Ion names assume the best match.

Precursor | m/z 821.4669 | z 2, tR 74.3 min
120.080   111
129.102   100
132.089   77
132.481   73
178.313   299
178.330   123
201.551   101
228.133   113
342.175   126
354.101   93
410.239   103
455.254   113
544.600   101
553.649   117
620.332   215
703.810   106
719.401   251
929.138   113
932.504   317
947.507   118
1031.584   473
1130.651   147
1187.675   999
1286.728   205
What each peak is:
620.33 y6
719.40 y7 +V
932.50 y9 +NV
1031.58 y10 +V
1130.65 y11 +V
1187.68 y12 +G
1286.73 y13 +V
455.25 b5
228.13 int. LN
Leading candidate: GALNVGVVNVVGSTISR (0.90)
Bonds covered: 7 of 16
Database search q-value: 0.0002
Measured neutral mass: 1640.919 Da
Stretches of unproven order: G1-N4, N9-V10, G12-R17

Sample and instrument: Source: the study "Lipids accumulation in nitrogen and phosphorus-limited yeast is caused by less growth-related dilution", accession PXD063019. Species in the dataset: Yarrowia lipolytica and Rhodotorula toruloides. Conditions of this sample: strain: IFO0880; material: cells; method: label-free data-dependent acquisition, Orbitrap Fusion Lumos. Enzyme: trypsin. Fragmentation: HCD.